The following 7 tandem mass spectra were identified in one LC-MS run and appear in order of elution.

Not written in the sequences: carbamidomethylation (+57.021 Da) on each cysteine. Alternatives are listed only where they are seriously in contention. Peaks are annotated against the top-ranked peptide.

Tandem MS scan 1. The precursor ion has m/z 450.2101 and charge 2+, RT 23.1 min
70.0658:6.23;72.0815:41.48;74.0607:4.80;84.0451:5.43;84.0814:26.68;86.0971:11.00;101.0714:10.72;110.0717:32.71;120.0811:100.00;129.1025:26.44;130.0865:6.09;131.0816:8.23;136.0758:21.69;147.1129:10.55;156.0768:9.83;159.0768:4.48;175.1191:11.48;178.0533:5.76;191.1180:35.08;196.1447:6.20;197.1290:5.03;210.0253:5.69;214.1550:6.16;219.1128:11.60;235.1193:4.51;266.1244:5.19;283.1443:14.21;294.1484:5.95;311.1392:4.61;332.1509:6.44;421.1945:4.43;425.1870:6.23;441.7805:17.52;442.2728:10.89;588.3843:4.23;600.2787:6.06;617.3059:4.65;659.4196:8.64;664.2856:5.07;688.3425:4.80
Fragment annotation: [(147.11, "y1"), (294.15, "y2"), (425.19, "y3"), (219.11, "b2"), (129.10, "y1-H2O"), (130.09, "y1-NH3"), (617.31, "y5-CH4SO"), (664.29, "y5-NH3"), (688.34, "y6-CH4SO"), (191.12, "a2"), (84.05, "imm Q-NH3"), (84.08, "imm K-NH3"), (101.07, "imm Q"), (120.08, "imm F")]
Call: FAQQMM(ox)K
Confidence: 90%
Not ruled out: FAQQM(ox)MK, probability 5%
Localization is not certain.
Taxon: Ectocarpus siliculosus
Residues the ladder does not order: F1-A2

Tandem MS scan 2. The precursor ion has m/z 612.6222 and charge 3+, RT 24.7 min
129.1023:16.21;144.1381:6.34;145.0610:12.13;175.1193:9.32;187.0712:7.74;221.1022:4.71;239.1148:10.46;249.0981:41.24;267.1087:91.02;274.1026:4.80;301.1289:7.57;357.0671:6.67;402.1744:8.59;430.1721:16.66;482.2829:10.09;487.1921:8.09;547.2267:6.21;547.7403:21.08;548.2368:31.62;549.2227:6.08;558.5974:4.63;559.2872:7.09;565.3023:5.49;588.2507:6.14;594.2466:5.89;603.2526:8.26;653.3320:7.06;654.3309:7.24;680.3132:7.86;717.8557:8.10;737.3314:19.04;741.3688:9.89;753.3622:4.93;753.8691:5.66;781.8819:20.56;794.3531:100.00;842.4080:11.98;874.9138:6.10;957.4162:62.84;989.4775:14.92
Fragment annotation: [(175.12, "y1"), (482.28, "y4"), (654.33, "y6"), (741.37, "y7"), (842.41, "y8"), (989.48, "y9"), (559.29, "y10++"), (653.33, "y12++"), (717.86, "y13++"), (753.36, "y14++"), (781.88, "y15++"), (874.91, "y17++"), (145.06, "b2"), (274.10, "b3"), (753.87, "y14++ isotope")]
Call: SGEGAESTKFTSGDHVAR
Confidence: 99%
Taxon: Ectocarpus siliculosus
Residues the ladder does not order: S7-T8, G13-D14, H15-A17

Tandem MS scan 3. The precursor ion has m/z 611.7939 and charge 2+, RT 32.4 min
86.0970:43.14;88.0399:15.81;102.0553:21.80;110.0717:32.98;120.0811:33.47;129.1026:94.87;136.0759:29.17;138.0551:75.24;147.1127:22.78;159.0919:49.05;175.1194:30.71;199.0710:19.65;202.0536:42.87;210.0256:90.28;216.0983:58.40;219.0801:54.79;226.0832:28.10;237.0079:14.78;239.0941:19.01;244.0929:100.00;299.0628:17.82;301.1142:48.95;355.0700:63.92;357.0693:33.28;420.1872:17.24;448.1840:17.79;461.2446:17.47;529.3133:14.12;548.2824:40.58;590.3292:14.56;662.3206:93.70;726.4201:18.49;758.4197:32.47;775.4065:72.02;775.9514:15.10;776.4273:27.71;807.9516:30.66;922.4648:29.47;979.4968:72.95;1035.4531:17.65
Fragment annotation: [(175.12, "y1"), (461.24, "y4"), (548.28, "y5"), (662.32, "y6"), (775.41, "y7"), (922.46, "y8"), (979.50, "y9"), (244.09, "b2"), (301.11, "b3"), (448.18, "b4"), (226.08, "b2-H2O"), (216.10, "a2"), (420.19, "a4"), (86.10, "imm L/I"), (102.06, "imm E"), (120.08, "imm F")]
Call: NEGFINSSQAR
Confidence: 99%
Taxon: Ectocarpus siliculosus
Residues the ladder does not order: N1-E2, S8-A10

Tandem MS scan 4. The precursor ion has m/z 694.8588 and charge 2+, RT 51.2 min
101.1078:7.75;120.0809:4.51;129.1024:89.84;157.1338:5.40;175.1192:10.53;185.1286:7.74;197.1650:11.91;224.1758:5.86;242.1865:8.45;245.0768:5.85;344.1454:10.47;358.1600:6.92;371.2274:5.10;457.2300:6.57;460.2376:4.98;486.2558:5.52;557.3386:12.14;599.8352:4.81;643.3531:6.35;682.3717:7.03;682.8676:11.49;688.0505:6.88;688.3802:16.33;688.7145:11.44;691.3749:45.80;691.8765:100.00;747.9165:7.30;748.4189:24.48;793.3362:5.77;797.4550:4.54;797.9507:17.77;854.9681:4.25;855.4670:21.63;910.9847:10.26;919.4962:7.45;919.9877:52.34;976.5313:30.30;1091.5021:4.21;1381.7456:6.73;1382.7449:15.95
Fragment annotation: [(460.24, "y4"), (793.34, "y7"), (1091.50, "y10"), (185.13, "b2"), (129.10, "y1-H2O"), (157.13, "a2"), (101.11, "imm K")]
Call: ALLGQLGEM(ox)PSEK
Confidence: 90%
Taxon: Ectocarpus siliculosus
Residues the ladder does not order: A1-L2, G4-L6, G7-M9, P10-K13

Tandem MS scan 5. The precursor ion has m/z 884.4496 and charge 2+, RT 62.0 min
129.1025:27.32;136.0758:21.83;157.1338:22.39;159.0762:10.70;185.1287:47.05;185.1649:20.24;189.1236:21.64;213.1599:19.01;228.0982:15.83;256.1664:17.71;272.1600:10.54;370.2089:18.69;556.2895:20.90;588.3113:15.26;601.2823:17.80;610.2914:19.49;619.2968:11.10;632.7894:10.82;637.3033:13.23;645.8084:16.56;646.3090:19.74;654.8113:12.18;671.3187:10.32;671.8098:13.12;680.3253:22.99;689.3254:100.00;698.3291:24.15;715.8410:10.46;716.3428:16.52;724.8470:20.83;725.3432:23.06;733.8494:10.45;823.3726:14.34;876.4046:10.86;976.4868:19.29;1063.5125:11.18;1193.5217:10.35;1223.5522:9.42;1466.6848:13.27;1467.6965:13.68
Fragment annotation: [(189.12, "y2"), (185.13, "b2"), (256.17, "b3"), (370.21, "b4"), (556.29, "b5"), (976.49, "b8"), (1063.51, "b9"), (619.30, "b11++"), (654.81, "b12++"), (698.33, "b13++"), (1466.68, "b14"), (733.85, "b14++"), (610.29, "b11-H2O++"), (645.81, "b12-H2O++"), (646.31, "b12-NH3++"), (689.33, "b13-H2O++"), (724.85, "b14-H2O++"), (725.34, "b14-NH3++"), (157.13, "a2"), (159.08, "internal SA"), (185.16, "internal LV-CO"), (213.16, "internal LV"), (272.16, "internal SAL"), (136.08, "imm Y"), (1467.70, "b14 isotope")]
Call: LAANWKYESSSASALVA
Confidence: 99%
Taxon: Ectocarpus siliculosus
Residues the ladder does not order: L1-A2, K6-E8, V16-A17

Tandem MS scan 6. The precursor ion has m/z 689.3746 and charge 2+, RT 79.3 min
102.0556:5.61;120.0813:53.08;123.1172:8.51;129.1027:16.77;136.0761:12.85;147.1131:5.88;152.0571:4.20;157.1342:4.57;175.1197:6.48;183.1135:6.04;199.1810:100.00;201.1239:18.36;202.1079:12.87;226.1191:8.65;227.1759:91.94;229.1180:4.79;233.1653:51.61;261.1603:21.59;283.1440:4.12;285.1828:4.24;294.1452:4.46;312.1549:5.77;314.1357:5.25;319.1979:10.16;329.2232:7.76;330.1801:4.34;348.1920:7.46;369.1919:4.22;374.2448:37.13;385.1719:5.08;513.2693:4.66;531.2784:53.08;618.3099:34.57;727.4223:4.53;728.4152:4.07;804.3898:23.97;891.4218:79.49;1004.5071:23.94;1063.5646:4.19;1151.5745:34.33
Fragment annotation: [(147.11, "y1"), (319.20, "y3"), (531.28, "y5"), (618.31, "y6"), (804.39, "y7"), (891.42, "y8"), (1004.51, "y9"), (1151.57, "y10"), (227.18, "b2"), (374.24, "b3"), (129.10, "y1-H2O"), (201.12, "y2-NH3"), (513.27, "y5-H2O"), (199.18, "a2"), (233.17, "internal IF-CO"), (261.16, "internal IF"), (314.14, "internal PDT"), (330.18, "internal FIS-H2O"), (348.19, "internal FIS"), (385.17, "internal PDTA"), (120.08, "imm F")]
Call: LIFISWSPDTAK
Confidence: 99%
Taxon: Ectocarpus siliculosus
Residues the ladder does not order: P8-D9, T10-A11

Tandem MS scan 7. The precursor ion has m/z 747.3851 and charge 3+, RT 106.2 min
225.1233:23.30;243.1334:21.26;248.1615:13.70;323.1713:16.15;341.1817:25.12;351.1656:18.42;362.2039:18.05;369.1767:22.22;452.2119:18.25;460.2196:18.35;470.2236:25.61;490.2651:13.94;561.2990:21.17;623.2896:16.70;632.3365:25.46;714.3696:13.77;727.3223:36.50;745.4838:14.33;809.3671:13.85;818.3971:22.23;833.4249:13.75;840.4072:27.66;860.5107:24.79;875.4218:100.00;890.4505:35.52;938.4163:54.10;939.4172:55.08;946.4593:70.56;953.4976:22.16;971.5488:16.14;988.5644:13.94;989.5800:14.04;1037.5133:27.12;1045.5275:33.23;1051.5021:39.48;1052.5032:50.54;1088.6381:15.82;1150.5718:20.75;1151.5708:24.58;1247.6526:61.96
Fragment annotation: [(362.20, "y4"), (490.27, "y5"), (561.30, "y6"), (632.34, "y7"), (818.40, "y9"), (875.42, "y10"), (946.46, "y11"), (1045.53, "y12"), (369.18, "b4"), (470.22, "b5"), (727.32, "b7"), (840.41, "b8"), (953.50, "b9"), (351.17, "b4-H2O"), (452.21, "b5-H2O"), (341.18, "a4"), (225.12, "internal EL-H2O"), (243.13, "internal EL")]
Call: (pyro)-QASVTQELLEIVAGADAAQSGAK
Confidence: 99%
Taxon: Ectocarpus siliculosus
Residues the ladder does not order: Q1-V4, Q6-E7, E10-I11, A15-D16, S20-K23

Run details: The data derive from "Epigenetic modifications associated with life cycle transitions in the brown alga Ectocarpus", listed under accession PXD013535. Source organism: Ectocarpus siliculosus. Experimental condition: strain: Ec32; material: histones from isolated nuclei; extract: acid-extracted histones, SDS-PAGE gel band, protease digest. Digested with trypsin. Instrument and fragmentation method: Q Exactive HF-X, HCD.